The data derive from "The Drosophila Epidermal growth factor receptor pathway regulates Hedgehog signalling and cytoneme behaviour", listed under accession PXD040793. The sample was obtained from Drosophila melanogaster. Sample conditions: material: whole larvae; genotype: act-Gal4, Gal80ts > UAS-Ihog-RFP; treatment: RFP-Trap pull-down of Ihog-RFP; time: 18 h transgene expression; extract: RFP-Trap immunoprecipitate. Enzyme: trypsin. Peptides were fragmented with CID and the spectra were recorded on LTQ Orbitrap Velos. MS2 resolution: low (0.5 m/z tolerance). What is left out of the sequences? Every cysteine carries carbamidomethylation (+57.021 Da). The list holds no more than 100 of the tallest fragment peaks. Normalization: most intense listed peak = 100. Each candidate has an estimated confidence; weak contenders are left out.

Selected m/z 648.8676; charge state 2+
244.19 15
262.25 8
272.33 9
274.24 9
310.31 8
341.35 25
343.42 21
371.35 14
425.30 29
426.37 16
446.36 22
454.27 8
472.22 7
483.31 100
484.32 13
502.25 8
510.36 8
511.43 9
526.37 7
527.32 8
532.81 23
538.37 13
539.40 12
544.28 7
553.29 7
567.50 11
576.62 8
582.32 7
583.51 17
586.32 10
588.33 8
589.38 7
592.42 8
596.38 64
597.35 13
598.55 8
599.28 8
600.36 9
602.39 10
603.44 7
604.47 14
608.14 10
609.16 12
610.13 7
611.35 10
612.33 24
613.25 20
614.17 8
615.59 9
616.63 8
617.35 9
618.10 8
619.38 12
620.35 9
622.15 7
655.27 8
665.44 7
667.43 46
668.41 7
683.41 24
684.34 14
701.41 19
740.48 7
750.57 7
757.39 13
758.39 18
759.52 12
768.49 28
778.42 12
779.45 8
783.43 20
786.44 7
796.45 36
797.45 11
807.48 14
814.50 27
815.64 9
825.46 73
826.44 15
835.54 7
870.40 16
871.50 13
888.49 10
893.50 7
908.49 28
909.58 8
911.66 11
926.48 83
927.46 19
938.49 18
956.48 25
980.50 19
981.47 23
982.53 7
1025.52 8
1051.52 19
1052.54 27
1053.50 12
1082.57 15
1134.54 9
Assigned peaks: y4 483.31, y5 596.38, y6 667.43, y7 768.49, y8 825.46, y9 926.48, y11 1082.57, y12^2 592.42, b4 371.35, b5 472.22, b8 701.41, b9 814.50, y7-H2O 750.57, y8-H2O 807.48, y9-H2O 908.49, b5-H2O 454.27, b7-H2O 612.33, b8-H2O 683.41, b9-H2O 796.45, b10-H2O 893.50, a3 244.19, a9 786.44, y2 or b3 272.33, y4 M+1 484.32, y5 M+1 597.35, y6 M+1 668.41, b8-H2O M+1 684.34, b9-H2O M+1 797.45, b9 M+1 815.64, y8 M+1 826.44, y9 M+1 927.46
Rank 1: LTGVTGTALPNPR 99%
Modified residues: none | Monoisotopic mass: 1295.7197 Da | Bonds covered: 8 of 12 | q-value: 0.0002 | Protein match: LD42267p (Dmel\CG10211, Q9VJ80) | Position in protein: 758-770 | Stretches of unproven order: G3-V4, P10-R13